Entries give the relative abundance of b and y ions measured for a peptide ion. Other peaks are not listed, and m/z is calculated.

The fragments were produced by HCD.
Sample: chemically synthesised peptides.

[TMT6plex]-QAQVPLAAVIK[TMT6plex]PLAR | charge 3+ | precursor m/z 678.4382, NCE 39
mass=175.1190, height=0.31 y1;
mass=246.1561, height=0.04 y2;
mass=358.2288, height=0.36 b1;
mass=359.2401, height=0.05 y3;
mass=407.2790, height=0.05 y5(2+);
mass=429.2659, height=0.23 b2;
mass=456.2929, height=0.34 y4;
mass=463.8211, height=0.10 y6(2+);
mass=513.3553, height=0.10 y7(2+);
mass=548.8738, height=0.12 y8(2+);
mass=557.3245, height=0.86 b3;
mass=584.3924, height=0.13 y9(2+);
mass=640.9344, height=0.03 y10(2+);
mass=656.3929, height=1.00 b4;
mass=689.4608, height=0.48 y11(2+);
mass=738.9950, height=0.06 y12(2+);
mass=789.5108, height=0.14 b11(2+);
mass=803.0243, height=0.03 y13(2+);
mass=813.5508, height=0.12 y5;
mass=838.5428, height=0.08 y14(2+);
mass=866.5297, height=0.06 b6;
mass=894.5792, height=0.03 b13(2+);
mass=926.6348, height=0.18 y6;
mass=930.0978, height=0.05 b14(2+);
mass=937.5668, height=0.05 b7;
mass=1008.6039, height=0.06 b8;
mass=1025.7032, height=0.09 y7;
mass=1096.7404, height=0.12 y8;
mass=1107.6724, height=0.03 b9;
mass=1167.7775, height=0.10 y9;
mass=1280.8616, height=0.03 y10;
mass=1377.9143, height=0.17 y11

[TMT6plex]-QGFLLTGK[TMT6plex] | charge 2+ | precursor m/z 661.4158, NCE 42
mass=358.2288, height=0.80 b1;
mass=376.2757, height=0.32 y1;
mass=415.2502, height=0.64 b2;
mass=433.2972, height=0.64 y2;
mass=534.3448, height=1.00 y3;
mass=562.3187, height=0.87 b3;
mass=675.4027, height=0.56 b4;
mass=760.5130, height=0.23 y5;
mass=788.4868, height=0.25 b5;
mass=889.5345, height=0.08 b6;
mass=907.5814, height=0.05 y6;
mass=946.5559, height=0.03 b7;
mass=964.6029, height=0.21 y7

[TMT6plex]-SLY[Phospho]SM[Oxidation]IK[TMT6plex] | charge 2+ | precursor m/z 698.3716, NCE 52
mass=317.2022, height=1.00 b1;
mass=376.2757, height=0.51 y1;
mass=430.2863, height=0.48 b2;
mass=489.3598, height=0.16 y2;
mass=673.3160, height=0.14 b3;
mass=760.3480, height=0.08 b4

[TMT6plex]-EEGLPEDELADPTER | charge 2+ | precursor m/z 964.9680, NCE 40
mass=175.1190, height=0.27 y1;
mass=304.1616, height=0.03 y2;
mass=359.2128, height=0.16 b1;
mass=405.2092, height=0.02 y3;
mass=488.2554, height=0.18 b2;
mass=502.2620, height=1.00 y4;
mass=545.2769, height=0.36 b3;
mass=658.3609, height=0.20 b4;
mass=801.4101, height=0.01 y7;
mass=884.4563, height=0.02 b6;
mass=930.4527, height=0.03 y8;
mass=999.4832, height=0.06 b7;
mass=1128.5258, height=0.03 b8;
mass=1271.5750, height=0.02 y11

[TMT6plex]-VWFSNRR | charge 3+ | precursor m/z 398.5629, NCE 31
mass=166.1137, height=0.05 y2(2+);
mass=175.1190, height=0.86 y1;
mass=223.1351, height=0.09 y3(2+);
mass=266.6512, height=0.12 y4(2+);
mass=329.2386, height=1.00 b1;
mass=331.2201, height=0.04 y2;
mass=340.1854, height=0.11 y5(2+);
mass=433.2250, height=0.63 y6(2+);
mass=445.2630, height=0.08 y3;
mass=510.2849, height=0.28 b6(2+);
mass=515.3179, height=0.79 b2;
mass=532.2950, height=0.46 y4;
mass=679.3634, height=0.09 y5;
mass=749.4184, height=0.09 b4;
mass=863.4613, height=0.08 b5;
mass=865.4427, height=0.09 y6

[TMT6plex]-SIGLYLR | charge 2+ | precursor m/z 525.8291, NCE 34
mass=175.1190, height=1.00 y1;
mass=288.2030, height=0.04 y2;
mass=317.2022, height=0.22 b1;
mass=430.2863, height=0.13 b2;
mass=451.2664, height=0.03 y3;
mass=487.3078, height=0.17 b3;
mass=600.3918, height=0.70 b4;
mass=621.3719, height=0.18 y5;
mass=734.4559, height=0.16 y6;
mass=763.4551, height=0.94 b5;
mass=876.5392, height=0.39 b6

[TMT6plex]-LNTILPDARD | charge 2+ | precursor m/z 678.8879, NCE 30
mass=343.2543, height=0.08 b1;
mass=361.1830, height=1.00 y3;
mass=558.3448, height=0.08 b3;
mass=612.3691, height=0.12 b9(2+);
mass=671.4290, height=0.17 b4;
mass=784.5130, height=0.21 b5;
mass=996.5927, height=0.38 b7;
mass=1014.5214, height=0.04 y9

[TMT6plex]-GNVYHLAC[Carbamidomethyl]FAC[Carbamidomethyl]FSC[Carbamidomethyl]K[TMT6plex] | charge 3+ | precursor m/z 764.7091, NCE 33
mass=287.1917, height=0.01 b1;
mass=376.2757, height=0.27 y1;
mass=400.7163, height=1.00 b5(2+);
mass=457.2583, height=0.39 b6(2+);
mass=465.7224, height=0.01 y5(2+);
mass=492.7769, height=0.46 b7(2+);
mass=500.3030, height=0.14 b3;
mass=536.3064, height=0.16 y2;
mass=572.7922, height=0.32 b8(2+);
mass=623.3384, height=0.32 y3;
mass=646.3264, height=0.12 b9(2+);
mass=663.3663, height=0.58 b4;
mass=681.8450, height=0.12 b10(2+);
mass=761.8603, height=0.04 b11(2+);
mass=770.4068, height=0.27 y4;
mass=800.4252, height=0.16 b5;
mass=913.5093, height=0.05 b6;
mass=930.4375, height=0.24 y5;
mass=984.5464, height=0.05 b7;
mass=1001.4746, height=0.19 y6;
mass=1003.4678, height=0.02 y14(2+);
mass=1148.5430, height=0.08 y7;
mass=1308.5736, height=0.06 y8;
mass=1379.6107, height=0.06 y9

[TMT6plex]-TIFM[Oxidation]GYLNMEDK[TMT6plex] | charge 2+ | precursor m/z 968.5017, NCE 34
mass=331.2179, height=0.52 b1;
mass=376.2757, height=1.00 y1;
mass=444.3019, height=0.55 b2;
mass=491.3027, height=0.25 y2;
mass=591.3704, height=0.36 b3;
mass=620.3453, height=0.11 y3;
mass=738.4058, height=0.08 b4;
mass=751.3857, height=0.12 y4;
mass=865.4287, height=0.22 y5;
mass=978.5128, height=0.14 y6;
mass=1141.5760, height=0.06 y7;
mass=1198.5975, height=0.20 y8

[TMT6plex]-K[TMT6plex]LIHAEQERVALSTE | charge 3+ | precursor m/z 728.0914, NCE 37
mass=148.0604, height=0.24 y1;
mass=249.1081, height=0.25 y2;
mass=294.2177, height=0.52 b1(2+);
mass=336.1401, height=0.06 y3;
mass=350.7597, height=1.00 b2(2+);
mass=407.3018, height=0.82 b3(2+);
mass=475.8312, height=0.67 b4(2+);
mass=511.3498, height=0.23 b5(2+);
mass=575.8711, height=0.26 b6(2+);
mass=587.4281, height=0.41 b1;
mass=639.9003, height=0.15 b7(2+);
mass=700.5121, height=0.28 b2;
mass=704.4216, height=0.13 b8(2+);
mass=775.4308, height=0.20 y7;
mass=782.4722, height=0.08 b9(2+);
mass=813.5963, height=0.19 b3;
mass=832.0064, height=0.05 b10(2+);
mass=867.5250, height=0.15 b11(2+);
mass=904.4734, height=0.06 y8;
mass=924.0670, height=0.11 b12(2+);
mass=1032.5320, height=0.19 y9;
mass=1161.5746, height=0.18 y10;
mass=1232.6117, height=0.45 y11;
mass=1369.6707, height=0.30 y12;
mass=1482.7546, height=0.05 y13

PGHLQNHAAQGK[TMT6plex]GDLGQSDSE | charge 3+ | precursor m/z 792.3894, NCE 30
mass=148.0604, height=0.22 y1;
mass=235.0925, height=0.67 y2;
mass=292.1404, height=0.56 b3;
mass=350.1194, height=0.06 y3;
mass=392.6961, height=0.33 b7(2+);
mass=405.2245, height=0.22 b4;
mass=428.2146, height=0.44 b8(2+);
mass=437.1514, height=0.22 y4;
mass=463.7332, height=0.33 b9(2+);
mass=527.7625, height=0.33 b10(2+);
mass=533.2831, height=0.17 b5;
mass=556.2732, height=0.11 b11(2+);
mass=565.2100, height=0.06 y5;
mass=622.2314, height=0.11 y6;
mass=647.3260, height=1.00 b6;
mass=725.3546, height=0.06 y12(2+);
mass=734.9022, height=0.17 b12(2+);
mass=735.3156, height=0.17 y7;
mass=760.8731, height=0.11 y13(2+);
mass=763.4129, height=0.06 b13(2+);
mass=784.3849, height=0.33 b7;
mass=820.9264, height=0.67 b14(2+);
mass=855.4220, height=0.22 b8;
mass=864.9211, height=0.17 y15(2+);
mass=877.4684, height=0.22 b15(2+);
mass=905.9791, height=0.17 b16(2+);
mass=926.4591, height=0.22 b9;
mass=985.9719, height=0.11 y17(2+);
mass=1054.5177, height=0.11 b10;
mass=1111.5392, height=0.22 b11;
mass=1321.6433, height=0.22 y11

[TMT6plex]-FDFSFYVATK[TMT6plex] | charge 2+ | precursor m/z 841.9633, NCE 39
mass=376.2757, height=0.55 y1;
mass=377.2386, height=0.21 b1;
mass=477.3234, height=0.43 y2;
mass=492.2656, height=1.00 b2;
mass=548.3605, height=0.63 y3;
mass=639.3340, height=0.26 b3;
mass=647.4290, height=0.27 y4;
mass=726.3660, height=0.41 b4;
mass=810.4922, height=0.21 y5;
mass=873.4344, height=0.42 b5;
mass=957.5607, height=0.16 y6;
mass=1036.4978, height=0.46 b6;
mass=1044.5928, height=0.15 y7;
mass=1135.5662, height=0.28 b7;
mass=1191.6611, height=0.17 y8;
mass=1206.6033, height=0.14 b8;
mass=1306.6881, height=0.09 y9;
mass=1307.6510, height=0.08 b9

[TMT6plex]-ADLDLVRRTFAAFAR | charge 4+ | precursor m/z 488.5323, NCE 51
mass=175.1190, height=0.53 y1;
mass=246.1561, height=0.14 y2;
mass=301.2073, height=0.20 b1;
mass=390.2382, height=0.02 b8(3+);
mass=393.2245, height=0.18 y3;
mass=416.2343, height=1.00 b2;
mass=436.5947, height=0.03 y11(3+);
mass=464.2616, height=0.20 y4;
mass=470.2616, height=0.02 y8(2+);
mass=496.6226, height=0.02 b11(3+);
mass=506.8031, height=0.02 b7(2+);
mass=529.3184, height=0.15 b3;
mass=535.2987, height=0.15 y5;
mass=644.3453, height=0.42 b4;
mass=682.3671, height=0.06 y6;
mass=757.4293, height=0.08 b5;
mass=783.4148, height=0.07 y7;
mass=856.4977, height=0.02 b6